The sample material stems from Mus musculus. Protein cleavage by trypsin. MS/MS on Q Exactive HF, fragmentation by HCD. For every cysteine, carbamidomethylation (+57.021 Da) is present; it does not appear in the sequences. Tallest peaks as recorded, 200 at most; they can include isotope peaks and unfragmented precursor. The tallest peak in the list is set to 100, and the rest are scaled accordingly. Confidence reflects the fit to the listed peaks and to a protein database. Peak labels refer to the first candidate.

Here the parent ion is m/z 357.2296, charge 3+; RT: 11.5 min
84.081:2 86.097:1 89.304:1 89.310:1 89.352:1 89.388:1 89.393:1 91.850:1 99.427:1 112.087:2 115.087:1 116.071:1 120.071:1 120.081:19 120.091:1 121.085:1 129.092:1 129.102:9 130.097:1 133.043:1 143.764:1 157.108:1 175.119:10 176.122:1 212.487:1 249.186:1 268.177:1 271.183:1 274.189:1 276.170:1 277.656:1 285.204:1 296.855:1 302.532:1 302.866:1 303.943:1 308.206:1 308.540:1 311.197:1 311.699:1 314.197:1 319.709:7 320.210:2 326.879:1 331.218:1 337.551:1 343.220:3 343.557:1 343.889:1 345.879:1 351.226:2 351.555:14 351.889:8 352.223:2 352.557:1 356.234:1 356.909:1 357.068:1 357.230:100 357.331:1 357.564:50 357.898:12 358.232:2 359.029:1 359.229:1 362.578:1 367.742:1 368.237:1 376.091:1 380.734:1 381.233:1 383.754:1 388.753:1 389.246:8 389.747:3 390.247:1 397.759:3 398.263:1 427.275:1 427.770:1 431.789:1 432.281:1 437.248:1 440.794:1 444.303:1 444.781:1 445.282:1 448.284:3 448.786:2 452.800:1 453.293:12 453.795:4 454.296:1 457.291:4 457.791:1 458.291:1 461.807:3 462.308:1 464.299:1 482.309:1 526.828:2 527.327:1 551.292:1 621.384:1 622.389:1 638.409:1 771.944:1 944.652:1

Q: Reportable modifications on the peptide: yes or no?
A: No, there is none to report.

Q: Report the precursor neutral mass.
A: M = (m/z − 1.00728) × 3 = 1068.667 Da.

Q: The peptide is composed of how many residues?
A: Residues: 8.

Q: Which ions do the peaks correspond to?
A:
175.119	y1
331.218	y2
444.303	y3
271.183	y4²⁺
638.409	y5
319.709	y5²⁺
397.759	y6²⁺
461.807	y7²⁺
308.206	y7³⁺
276.170	b2
448.284	b7²⁺
157.108	y1-H2O
427.275	y3-NH3
621.384	y5-NH3
311.197	y5-NH3²⁺
389.246	y6-NH3²⁺
453.293	y7-NH3²⁺
351.226	parent-H2O³⁺
351.555	parent-NH3³⁺
357.230	parent³⁺
285.204	internal KR
464.299	internal RPPL
84.081	imm(K-NH3)
86.097	imm(L/I)
112.087	imm(R-NH3)
120.081	imm(F)
121.085	imm(F) iso1
176.122	y1 iso1
311.699	y5-NH3²⁺ iso1
320.210	y5²⁺ iso1
351.889	parent-NH3³⁺ iso1
352.223	parent-NH3³⁺ iso2
352.557	parent-NH3³⁺ iso3
357.564	parent³⁺ iso1
357.898	parent³⁺ iso2
358.232	parent³⁺ iso3
389.747	y6-NH3²⁺ iso1
390.247	y6-NH3²⁺ iso2
398.263	y6²⁺ iso1
448.786	b7²⁺ iso1
453.795	y7-NH3²⁺ iso1
454.296	y7-NH3²⁺ iso2
462.308	y7²⁺ iso1
622.389	y5-NH3 iso1

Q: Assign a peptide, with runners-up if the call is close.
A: FKRPPLRR
How sure: confident, 99%